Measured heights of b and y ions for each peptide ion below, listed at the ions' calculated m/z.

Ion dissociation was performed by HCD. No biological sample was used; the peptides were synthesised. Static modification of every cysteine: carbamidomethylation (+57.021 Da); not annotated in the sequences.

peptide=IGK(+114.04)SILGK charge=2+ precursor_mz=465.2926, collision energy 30
147.113; I=13.0 y1
171.113; I=10.0 b2
204.134; I=46.0 y2
317.218; I=23.0 y3
380.240; I=18.0 y6^2+
408.751; I=16.0 y7^2+
413.251; I=15.0 b3
430.302; I=6.0 y4
500.283; I=9.0 b4
517.334; I=30.0 y5
613.367; I=19.0 b5
726.451; I=10.0 b6
759.472; I=36.0 y6
783.472; I=3.0 b7
816.494; I=100.0 y7

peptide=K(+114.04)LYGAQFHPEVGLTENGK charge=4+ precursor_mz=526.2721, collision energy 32
147.113; I=31.0 y1
204.134; I=17.0 y2
274.637; I=14.0 y5^2+
318.177; I=28.0 y3
356.229; I=35.0 b2
429.216; I=18.0 b10^3+
447.220; I=36.0 y4
519.293; I=15.0 b3
530.272; I=12.0 b8^2+
548.267; I=100.0 y5
576.314; I=21.0 b4
643.320; I=45.0 b10^2+
647.351; I=16.0 b5
661.352; I=11.0 y6
692.854; I=15.0 b11^2+
718.373; I=26.0 y7
721.365; I=48.0 b12^2+
728.365; I=8.0 y13^2+
763.884; I=8.0 y14^2+
775.410; I=8.0 b6
777.907; I=8.0 b13^2+
792.394; I=29.0 y15^2+
922.478; I=9.0 b7
946.484; I=8.0 y9
1043.537; I=24.0 y10
1059.537; I=15.0 b8

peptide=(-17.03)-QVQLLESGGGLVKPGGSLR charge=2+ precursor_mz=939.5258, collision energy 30
175.119; I=6.0 y1
211.108; I=3.0 b2
288.203; I=1.0 y2
339.166; I=87.0 b3
375.235; I=1.0 y3
432.257; I=2.0 y4
452.250; I=77.0 b4
489.278; I=4.0 y5
492.303; I=2.0 y10^2+
520.814; I=3.0 y11^2+
549.325; I=4.0 y12^2+
565.334; I=41.0 b5
586.331; I=100.0 y6
592.841; I=16.0 y13^2+
657.362; I=13.0 y14^2+
694.377; I=17.0 b6
713.904; I=14.0 y15^2+
714.426; I=36.0 y7
770.446; I=9.0 y16^2+
781.409; I=5.0 b7
813.494; I=15.0 y8
834.476; I=4.0 y17^2+
838.430; I=1.0 b8
895.452; I=5.0 b9
926.578; I=4.0 y9
952.473; I=12.0 b10
983.600; I=8.0 y10
1040.621; I=11.0 y11
1065.557; I=4.0 b11
1097.643; I=26.0 y12
1164.626; I=2.0 b12
1184.675; I=46.0 y13
1313.717; I=39.0 y14
1426.801; I=13.0 y15
1539.885; I=2.0 y16

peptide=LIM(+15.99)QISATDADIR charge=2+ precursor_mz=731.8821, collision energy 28
175.119; I=4.0 y1
227.175; I=9.0 b2
288.203; I=28.0 y2
374.211; I=20.0 b3
474.267; I=10.0 y4
502.269; I=19.0 b4
589.294; I=6.0 y5
615.353; I=10.0 b5
618.798; I=25.0 y11^2+
675.340; I=3.0 y12^2+
690.342; I=15.0 y6
702.385; I=2.0 b6
761.379; I=17.0 y7
848.411; I=100.0 y8
961.495; I=34.0 y9
1089.553; I=28.0 y10
1236.589; I=12.0 y11

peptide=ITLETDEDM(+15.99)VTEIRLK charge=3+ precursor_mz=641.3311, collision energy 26
147.113; I=1.0 y1
215.139; I=28.0 b2
416.298; I=3.0 y3
457.266; I=3.0 b4
529.382; I=4.0 y4
625.326; I=4.0 y10^2+
658.425; I=3.0 y5
682.840; I=6.0 y11^2+
733.364; I=40.0 y12^2+
759.472; I=7.0 y6
797.885; I=44.0 y13^2+
854.427; I=100.0 y14^2+
858.541; I=1.0 y7
904.951; I=53.0 y15^2+
1005.576; I=1.0 y8

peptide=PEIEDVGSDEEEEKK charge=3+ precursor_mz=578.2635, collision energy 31
147.113; I=15.0 y1
227.103; I=71.0 b2
267.150; I=1.0 y4^2+
275.208; I=27.0 y2
331.671; I=2.0 y5^2+
340.187; I=21.0 b3
396.193; I=11.0 y6^2+
404.250; I=10.0 y3
453.706; I=15.0 y7^2+
469.229; I=16.0 b4
497.222; I=21.0 y8^2+
525.733; I=30.0 y9^2+
533.293; I=17.0 y4
575.267; I=18.0 y10^2+
584.256; I=100.0 b5
632.781; I=10.0 y11^2+
662.336; I=22.0 y5
683.325; I=11.0 b6
697.302; I=17.0 y12^2+
740.346; I=9.0 b7
753.844; I=24.0 y13^2+
791.378; I=19.0 y6
818.365; I=12.0 y14^2+
827.378; I=2.0 b8
906.405; I=21.0 y7
942.405; I=6.0 b9
993.437; I=14.0 y8
1050.459; I=36.0 y9
1071.448; I=2.0 b10
1149.527; I=5.0 y10
1264.554; I=6.0 y11
1393.597; I=3.0 y12

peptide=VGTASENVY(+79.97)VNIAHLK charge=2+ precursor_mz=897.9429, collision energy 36
147.113; I=18.0 y1
157.097; I=21.0 b2
258.145; I=50.0 b3
260.197; I=33.0 y2
329.182; I=5.0 b4
397.256; I=100.0 y3
416.214; I=5.0 b5
468.293; I=90.0 y4
581.377; I=25.0 y5
695.420; I=58.0 y6
794.488; I=47.0 y7
1037.518; I=81.0 y8
1100.466; I=9.0 b10
1136.586; I=33.0 y9
1250.629; I=34.0 y10
1379.672; I=7.0 y11
1466.704; I=24.0 y12

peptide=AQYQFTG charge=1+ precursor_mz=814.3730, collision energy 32
177.087; I=6.0 y2
200.103; I=100.0 b2
324.155; I=7.0 y3
363.166; I=31.0 b3
452.214; I=3.0 y4
491.225; I=10.0 b4
615.277; I=1.0 y5
638.293; I=7.0 b5

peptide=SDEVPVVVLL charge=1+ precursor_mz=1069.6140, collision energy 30
203.066; I=6.0 b2
245.186; I=9.0 y2
332.109; I=30.0 b3
344.254; I=4.0 y3
431.177; I=73.0 b4
443.323; I=3.0 y4
528.230; I=66.0 b5
627.298; I=100.0 b6
639.444; I=12.0 y6
726.367; I=97.0 b7
825.435; I=33.0 b8
938.519; I=10.0 b9

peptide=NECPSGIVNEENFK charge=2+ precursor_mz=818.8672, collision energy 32
147.113; I=5.0 y1
244.093; I=52.0 b2
294.181; I=8.0 y2
404.123; I=66.0 b3
408.224; I=13.0 y3
537.267; I=12.0 y4
617.309; I=18.0 y11^2+
666.309; I=12.0 y5
697.324; I=25.0 y12^2+
758.314; I=3.0 b7
780.352; I=34.0 y6
857.382; I=2.0 b8
879.421; I=44.0 y7
992.505; I=8.0 y8
1049.526; I=21.0 y9
1100.468; I=1.0 b10
1136.558; I=19.0 y10
1233.611; I=100.0 y11
1393.642; I=9.0 y12

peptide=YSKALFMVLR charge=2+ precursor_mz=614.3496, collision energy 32
175.119; I=11.0 y1
251.103; I=6.0 b2
288.203; I=4.0 y2
379.198; I=6.0 b3
387.271; I=6.0 y3
450.235; I=21.0 b4
489.302; I=36.0 y8^2+
518.312; I=18.0 y4
532.818; I=17.0 y9^2+
563.319; I=6.0 b5
665.380; I=55.0 y5
710.387; I=2.0 b6
778.464; I=68.0 y6
849.502; I=100.0 y7
977.596; I=19.0 y8
1064.629; I=10.0 y9